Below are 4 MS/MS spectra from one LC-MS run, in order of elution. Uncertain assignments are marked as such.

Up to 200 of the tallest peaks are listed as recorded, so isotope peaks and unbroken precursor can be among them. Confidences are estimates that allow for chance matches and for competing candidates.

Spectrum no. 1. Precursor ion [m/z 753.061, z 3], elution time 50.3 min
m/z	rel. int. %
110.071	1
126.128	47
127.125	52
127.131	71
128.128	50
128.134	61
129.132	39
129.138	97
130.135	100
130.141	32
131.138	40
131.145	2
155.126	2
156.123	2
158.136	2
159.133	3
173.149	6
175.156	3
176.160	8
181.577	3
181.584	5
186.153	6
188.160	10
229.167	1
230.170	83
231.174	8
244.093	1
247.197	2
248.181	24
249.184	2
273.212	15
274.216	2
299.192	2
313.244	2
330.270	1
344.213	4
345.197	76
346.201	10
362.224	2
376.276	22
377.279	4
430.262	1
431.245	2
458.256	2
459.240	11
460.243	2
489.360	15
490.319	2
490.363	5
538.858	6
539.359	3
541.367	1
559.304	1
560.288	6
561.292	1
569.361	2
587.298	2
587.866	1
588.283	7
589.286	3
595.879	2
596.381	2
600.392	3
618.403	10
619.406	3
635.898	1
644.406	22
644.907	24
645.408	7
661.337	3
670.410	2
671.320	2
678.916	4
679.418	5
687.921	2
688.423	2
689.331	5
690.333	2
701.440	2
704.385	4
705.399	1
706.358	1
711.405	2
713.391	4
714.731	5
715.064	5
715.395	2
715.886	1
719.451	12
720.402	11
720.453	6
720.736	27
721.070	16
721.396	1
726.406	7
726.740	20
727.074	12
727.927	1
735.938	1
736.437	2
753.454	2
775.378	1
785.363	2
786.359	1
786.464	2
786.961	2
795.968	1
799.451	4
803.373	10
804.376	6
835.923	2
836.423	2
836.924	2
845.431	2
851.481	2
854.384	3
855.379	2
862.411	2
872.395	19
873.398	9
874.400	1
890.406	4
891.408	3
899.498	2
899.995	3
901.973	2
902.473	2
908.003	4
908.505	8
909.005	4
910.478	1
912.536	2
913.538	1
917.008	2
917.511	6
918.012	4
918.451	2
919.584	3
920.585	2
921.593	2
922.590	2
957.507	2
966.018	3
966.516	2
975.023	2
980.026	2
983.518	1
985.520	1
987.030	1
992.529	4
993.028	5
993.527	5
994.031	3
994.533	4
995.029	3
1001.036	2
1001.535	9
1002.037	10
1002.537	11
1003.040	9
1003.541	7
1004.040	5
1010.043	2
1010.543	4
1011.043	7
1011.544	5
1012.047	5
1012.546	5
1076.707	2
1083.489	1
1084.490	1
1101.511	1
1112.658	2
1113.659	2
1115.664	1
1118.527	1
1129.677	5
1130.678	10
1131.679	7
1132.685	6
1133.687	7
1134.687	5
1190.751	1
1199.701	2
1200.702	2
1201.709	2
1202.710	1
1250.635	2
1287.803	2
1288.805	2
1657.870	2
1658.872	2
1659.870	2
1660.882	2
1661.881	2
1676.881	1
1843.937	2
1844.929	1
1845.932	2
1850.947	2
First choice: [TMT6plex]-N[Deamidated]NET[Phospho]NSPNK[TMT6plex]TELK[TMT6plex]
Confidence in the match: moderate, 80%
Lower-ranked matches: [TMT6plex]-NN[Deamidated]ET[Phospho]NSPNK[TMT6plex]TELK[TMT6plex] - very low, 10%
Annotated peaks, taking the likeliest candidate: 126.128: reporter, 127.125: reporter, 127.131: reporter, 128.128: reporter, 128.134: reporter, 129.132: reporter, 129.138: reporter, 130.135: reporter, 130.141: reporter, 131.138: reporter, 131.145: reporter, 230.170: tag ion, 231.174: tag ion 13C, 345.197: b1, 346.201: b1 13C, 376.276: y1, 377.279: y1 13C, 431.245: a2, 459.240: b2, 460.243: b2 13C, 489.360: y2, 490.363: y2 13C, 538.858: y5++, 539.359: y5++ 13C, 560.288: a3, 561.292: a3 13C, 569.361: internal PNK[TMT6plex], 588.283: b3, 589.286: b3 13C, 595.879: y6++, 596.381: y6++ 13C, 600.392: y3-H2O, 618.403: y3, 619.406: y3 13C, 635.898: y7-NH3++, 644.406: y7++, 644.907: y7++ 13C, 645.408: y7++ 13C2, 670.410: internal PNK[TMT6plex]T, 671.320: b4-H3PO4, 678.916: y8-H2O++, 679.418: y8-H2O++ 13C, 687.921: y8++, 688.423: y8++ 13C, 701.440: y4-H2O, 719.451: y4, 720.402: precursor-H3PO4+++, 720.453: y4 13C, 720.736: precursor-H3PO4+++ 13C, 721.070: precursor-H3PO4+++ 13C2, 735.938: y9-H2O++, 736.437: y9-NH3++, 785.363: b5-H3PO4, 786.359: b5-H3PO4 13C, 786.464: y10-H3PO4++, 786.961: y10-H3PO4++ 13C, 799.451: internal PNK[TMT6plex]TE, 835.923: b11-H3PO4++, 836.423: b11-H3PO4++ 13C, 836.924: b11-H3PO4++ 13C2, 872.395: b6-H3PO4, 873.398: b6-H3PO4 13C, 874.400: b6-H3PO4 13C2, 908.003: y12-H3PO4++, 908.505: y12-H3PO4++ 13C, 909.005: y12-H3PO4++ 13C2, 912.536: internal PNK[TMT6plex]TEL, 913.538: internal PNK[TMT6plex]TEL 13C, 1076.707: y5, 1083.489: b8-H3PO4, 1084.490: b8-H3PO4 13C, 1190.751: y6, 1287.803: y7, 1288.805: y7 13C

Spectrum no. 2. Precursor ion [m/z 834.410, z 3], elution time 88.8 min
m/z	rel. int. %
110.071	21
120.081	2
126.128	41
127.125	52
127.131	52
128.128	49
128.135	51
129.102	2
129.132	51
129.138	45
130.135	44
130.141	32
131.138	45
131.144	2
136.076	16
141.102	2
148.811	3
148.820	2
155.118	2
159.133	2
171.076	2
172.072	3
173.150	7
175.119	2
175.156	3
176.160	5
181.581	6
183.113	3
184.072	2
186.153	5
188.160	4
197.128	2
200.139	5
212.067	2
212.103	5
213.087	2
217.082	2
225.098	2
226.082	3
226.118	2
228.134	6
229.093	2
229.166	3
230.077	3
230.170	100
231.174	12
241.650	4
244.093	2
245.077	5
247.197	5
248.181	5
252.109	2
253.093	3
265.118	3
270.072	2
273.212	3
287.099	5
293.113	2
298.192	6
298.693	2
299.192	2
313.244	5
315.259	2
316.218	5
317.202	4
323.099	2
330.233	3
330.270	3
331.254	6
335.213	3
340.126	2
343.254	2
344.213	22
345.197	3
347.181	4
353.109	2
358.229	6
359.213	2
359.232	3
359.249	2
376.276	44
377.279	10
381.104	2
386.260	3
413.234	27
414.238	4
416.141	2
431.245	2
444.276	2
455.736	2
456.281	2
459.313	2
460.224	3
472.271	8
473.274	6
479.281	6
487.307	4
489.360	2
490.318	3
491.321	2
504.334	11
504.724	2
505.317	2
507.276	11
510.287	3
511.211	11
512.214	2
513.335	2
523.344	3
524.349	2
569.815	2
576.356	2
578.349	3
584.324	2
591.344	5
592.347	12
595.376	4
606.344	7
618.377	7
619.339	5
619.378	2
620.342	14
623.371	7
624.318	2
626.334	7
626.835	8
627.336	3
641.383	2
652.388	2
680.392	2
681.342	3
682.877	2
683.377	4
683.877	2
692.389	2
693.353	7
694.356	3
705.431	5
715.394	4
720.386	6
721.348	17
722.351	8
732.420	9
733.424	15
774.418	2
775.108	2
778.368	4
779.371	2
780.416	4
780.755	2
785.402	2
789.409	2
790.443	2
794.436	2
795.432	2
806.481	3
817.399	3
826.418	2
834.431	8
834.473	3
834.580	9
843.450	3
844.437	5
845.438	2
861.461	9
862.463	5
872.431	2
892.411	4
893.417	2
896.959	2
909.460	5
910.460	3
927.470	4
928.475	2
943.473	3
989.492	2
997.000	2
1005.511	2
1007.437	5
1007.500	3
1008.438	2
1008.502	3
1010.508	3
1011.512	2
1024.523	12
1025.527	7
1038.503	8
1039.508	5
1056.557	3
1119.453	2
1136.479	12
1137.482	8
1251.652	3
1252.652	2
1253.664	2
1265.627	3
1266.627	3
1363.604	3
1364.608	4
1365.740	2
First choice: [TMT6plex]-NS[Phospho]PIGNDEINIYENNQK[TMT6plex] with an M+1 precursor
Confidence in the match: very high, 99%
Annotated peaks: 126.128: reporter, 127.125: reporter, 127.131: reporter, 128.128: reporter, 128.135: reporter, 129.132: reporter, 129.138: reporter, 130.135: reporter, 130.141: reporter, 131.138: reporter, 131.144: reporter, 136.076: imm. Y, 230.170: tag ion, 231.174: tag ion 13C, 287.099: internal GND, 316.218: a1, 344.213: b1, 359.249: y1-NH3, 376.276: y1, 377.279: y1 13C, 413.234: b2-H3PO4, 414.238: b2-H3PO4 13C, 416.141: internal GNDE, 487.307: y2-NH3, 504.334: y2, 510.287: b3-H3PO4, 511.211: b2, 512.214: b2 13C, 618.377: y3, 619.378: y3 13C, 623.371: b4-H3PO4, 626.334: y8++, 626.835: y8++ 13C, 627.336: y8++ 13C2, 680.392: b5-H3PO4, 682.877: y9++, 683.377: y9++ 13C, 683.877: y9++ 13C2, 693.353: a4, 694.356: a4 13C, 715.394: y4-NH3, 721.348: b4, 722.351: b4 13C, 732.420: y4, 733.424: y4 13C, 778.368: b5, 779.371: b5 13C, 794.436: b6-H3PO4, 843.450: y5-H2O, 844.437: y5-NH3, 845.438: y5-NH3 13C, 861.461: y5, 862.463: y5 13C, 892.411: b6, 893.417: b6 13C, 909.460: b7-H3PO4, 910.460: b7-H3PO4 13C, 1007.437: b7, 1007.500: y6-NH3, 1008.438: b7 13C, 1008.502: y6-NH3 13C, 1024.523: y6, 1025.527: y6 13C, 1038.503: b8-H3PO4, 1039.508: b8-H3PO4 13C, 1119.453: b8-NH3, 1136.479: b8, 1137.482: b8 13C, 1251.652: y8, 1252.652: y8 13C, 1253.664: y8 13C2, 1265.627: b10-H3PO4, 1266.627: b10-H3PO4 13C, 1363.604: b10, 1364.608: b10 13C

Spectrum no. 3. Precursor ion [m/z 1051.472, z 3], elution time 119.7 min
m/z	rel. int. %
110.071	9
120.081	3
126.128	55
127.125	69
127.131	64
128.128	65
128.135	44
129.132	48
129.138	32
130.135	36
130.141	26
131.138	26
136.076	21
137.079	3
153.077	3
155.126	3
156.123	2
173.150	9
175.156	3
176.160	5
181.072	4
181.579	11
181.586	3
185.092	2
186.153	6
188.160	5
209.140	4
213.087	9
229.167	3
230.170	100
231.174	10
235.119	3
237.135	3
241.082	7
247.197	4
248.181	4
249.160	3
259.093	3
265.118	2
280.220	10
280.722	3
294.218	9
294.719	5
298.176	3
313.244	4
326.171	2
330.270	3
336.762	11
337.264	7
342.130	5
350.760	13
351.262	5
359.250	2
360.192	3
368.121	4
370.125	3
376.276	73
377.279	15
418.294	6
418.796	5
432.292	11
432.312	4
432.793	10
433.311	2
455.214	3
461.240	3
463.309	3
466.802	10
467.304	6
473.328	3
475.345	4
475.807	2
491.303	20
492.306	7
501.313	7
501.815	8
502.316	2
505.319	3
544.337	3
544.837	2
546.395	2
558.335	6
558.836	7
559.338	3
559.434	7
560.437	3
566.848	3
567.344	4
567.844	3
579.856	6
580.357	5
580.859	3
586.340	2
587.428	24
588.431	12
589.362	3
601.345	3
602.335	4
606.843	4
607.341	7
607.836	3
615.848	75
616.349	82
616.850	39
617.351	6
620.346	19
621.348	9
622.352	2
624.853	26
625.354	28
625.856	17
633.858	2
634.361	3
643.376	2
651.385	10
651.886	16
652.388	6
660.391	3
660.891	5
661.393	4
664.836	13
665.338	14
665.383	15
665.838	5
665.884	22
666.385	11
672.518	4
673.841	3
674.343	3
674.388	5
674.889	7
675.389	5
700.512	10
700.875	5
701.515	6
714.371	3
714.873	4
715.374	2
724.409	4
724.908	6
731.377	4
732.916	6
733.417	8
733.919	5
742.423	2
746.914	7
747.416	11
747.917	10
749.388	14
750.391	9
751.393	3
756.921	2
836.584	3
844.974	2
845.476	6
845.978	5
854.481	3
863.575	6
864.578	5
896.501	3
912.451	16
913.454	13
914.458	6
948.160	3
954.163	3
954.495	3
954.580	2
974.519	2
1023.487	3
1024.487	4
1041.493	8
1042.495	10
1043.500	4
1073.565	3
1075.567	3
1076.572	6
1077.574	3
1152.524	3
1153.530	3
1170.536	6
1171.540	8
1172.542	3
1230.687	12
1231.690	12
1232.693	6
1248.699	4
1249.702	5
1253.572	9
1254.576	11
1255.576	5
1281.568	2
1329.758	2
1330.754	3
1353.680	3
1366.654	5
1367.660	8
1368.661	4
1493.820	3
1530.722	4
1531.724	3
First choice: [TMT6plex]-K[TMT6plex]IYS[Phospho]SNDVY[Phospho]LT[Phospho]EEYEEDK[TMT6plex]
Confidence in the match: high, 95%
Annotated peaks: 126.128: reporter, 127.125: reporter, 127.131: reporter, 128.128: reporter, 128.135: reporter, 129.132: reporter, 129.138: reporter, 130.135: reporter, 130.141: reporter, 131.138: reporter, 136.076: imm. Y, 137.079: imm. Y 13C, 230.170: tag ion, 231.174: tag ion 13C, 294.218: b1++, 294.719: b1++ 13C, 350.760: b2++, 351.262: b2++ 13C, 359.250: y1-NH3, 376.276: y1, 377.279: y1 13C, 432.292: b3++, 432.793: b3++ 13C, 466.802: b4-H3PO4++, 467.304: b4-H3PO4++ 13C, 491.303: y2, 492.306: y2 13C, 559.434: a1, 560.437: a1 13C, 567.344: b6-H3PO4++, 567.844: b6-H3PO4++ 13C, 587.428: b1, 588.431: b1 13C, 602.335: y3-H2O, 620.346: y3, 621.348: y3 13C, 622.352: y3 13C2, 624.853: b7-H3PO4++, 625.354: b7-H3PO4++ 13C, 625.856: b7-H3PO4++ 13C2, 664.836: b7-H2O++, 665.338: b7-H2O++ 13C, 665.838: b7-H2O++ 13C2, 672.518: a2, 673.841: b7++, 674.343: b7++ 13C, 674.388: b8-H3PO4++, 674.889: b8-H3PO4++ 13C, 675.389: b8-H3PO4++ 13C2, 700.512: b2, 701.515: b2 13C, 714.371: b8-H2O++, 714.873: b8-H2O++ 13C, 715.374: b8-H2O++ 13C2, 731.377: y4-H2O, 749.388: y4, 750.391: y4 13C, 751.393: y4 13C2, 863.575: b3, 864.578: b3 13C, 912.451: y5, 913.454: y5 13C, 914.458: y5 13C2, 1023.487: y6-H2O, 1041.493: y6, 1042.495: y6 13C, 1043.500: y6 13C2, 1152.524: y7-H2O, 1153.530: y7-H2O 13C, 1170.536: y7, 1171.540: y7 13C, 1172.542: y7 13C2, 1248.699: b7-H3PO4, 1249.702: b7-H3PO4 13C, 1253.572: y8-H3PO4, 1254.576: y8-H3PO4 13C, 1255.576: y8-H3PO4 13C2, 1366.654: y9-H3PO4

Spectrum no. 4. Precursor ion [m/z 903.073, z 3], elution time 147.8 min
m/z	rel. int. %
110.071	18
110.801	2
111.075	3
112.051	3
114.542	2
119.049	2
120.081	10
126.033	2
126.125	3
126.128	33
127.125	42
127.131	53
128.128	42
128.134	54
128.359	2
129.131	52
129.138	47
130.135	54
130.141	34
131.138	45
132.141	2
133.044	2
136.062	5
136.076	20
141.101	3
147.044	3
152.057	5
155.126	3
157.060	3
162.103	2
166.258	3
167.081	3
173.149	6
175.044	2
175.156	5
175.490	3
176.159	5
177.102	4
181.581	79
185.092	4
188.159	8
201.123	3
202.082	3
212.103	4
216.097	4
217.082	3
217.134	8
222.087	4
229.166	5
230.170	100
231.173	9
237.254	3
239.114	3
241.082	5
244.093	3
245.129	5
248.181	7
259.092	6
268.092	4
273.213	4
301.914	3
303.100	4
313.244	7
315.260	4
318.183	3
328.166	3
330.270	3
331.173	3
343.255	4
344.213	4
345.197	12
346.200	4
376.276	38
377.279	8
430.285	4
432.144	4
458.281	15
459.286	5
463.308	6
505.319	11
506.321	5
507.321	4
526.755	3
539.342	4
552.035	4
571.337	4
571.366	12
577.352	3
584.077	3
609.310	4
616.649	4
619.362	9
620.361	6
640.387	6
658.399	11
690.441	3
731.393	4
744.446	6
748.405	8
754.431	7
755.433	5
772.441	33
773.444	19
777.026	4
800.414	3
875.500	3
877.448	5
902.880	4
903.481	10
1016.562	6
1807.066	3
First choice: [TMT6plex]-DILSNPFTTS[Phospho]S[Phospho]YNEENEK[TMT6plex] with an M+1 precursor
Confidence in the match: very low, 15%
Lower-ranked matches: [TMT6plex]-DILSNPFTT[Phospho]SS[Phospho]YNEENEK[TMT6plex] with an M+1 precursor - very low, 15%; [TMT6plex]-DILSNPFT[Phospho]TSS[Phospho]YNEENEK[TMT6plex] with an M+1 precursor - very low, 15%; [TMT6plex]-DILSNPFTT[Phospho]S[Phospho]SYNEENEK[TMT6plex] with an M+1 precursor - very low, 10%
Annotated peaks, taking the likeliest candidate: 120.081: imm. F, 126.125: reporter, 126.128: reporter, 127.125: reporter, 127.131: reporter, 128.128: reporter, 128.134: reporter, 129.131: reporter, 129.138: reporter, 130.135: reporter, 130.141: reporter, 131.138: reporter, 132.141: reporter 13C, 136.076: imm. Y, 230.170: tag ion, 231.173: tag ion 13C, 345.197: b1, 346.200: b1 13C, 376.276: y1, 377.279: y1 13C, 430.285: a2, 458.281: b2, 459.286: b2 13C, 505.319: y2, 506.321: y2 13C, 571.366: b3, 619.362: y3, 620.361: y3 13C, 640.387: b4-H2O, 658.399: b4, 744.446: a5, 748.405: y4, 754.431: b5-H2O, 755.433: b5-H2O 13C, 772.441: b5, 773.444: b5 13C, 877.448: y5, 1016.562: b7

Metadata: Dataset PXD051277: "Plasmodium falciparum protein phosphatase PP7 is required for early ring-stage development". This one is from Plasmodium falciparum 3D7. Proteolysis: trypsin. The instrument was Orbitrap Eclipse, and the fragmentation method was HCD.